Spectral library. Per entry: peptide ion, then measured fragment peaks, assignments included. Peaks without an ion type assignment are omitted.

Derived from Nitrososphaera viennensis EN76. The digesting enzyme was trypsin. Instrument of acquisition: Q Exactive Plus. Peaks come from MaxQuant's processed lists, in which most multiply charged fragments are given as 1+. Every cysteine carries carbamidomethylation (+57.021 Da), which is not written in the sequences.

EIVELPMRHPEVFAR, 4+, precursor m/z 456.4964
175.119,64 "y1"
199.108,44 "PE-CO internal"
201.123,187 "VE-CO internal"
202.124,14 "VE-CO internal+i"
215.139,372 "a2"
225.123,29 "b2-H2O"
227.101,30 "PE internal"
229.118,311 "VE internal"
243.134,25 "b2"
342.199,18 "b3"
385.201,18 "PMR internal"
393.225,44 "y3"
413.887,36 "y10(3+)"
492.294,159 "y4"
522.259,33 "PMRH internal"
718.388,304 "y6"
855.452,34 "y7"
1239.643,999 "y10"
1352.719,266 "y11"
Estimated probability: 99%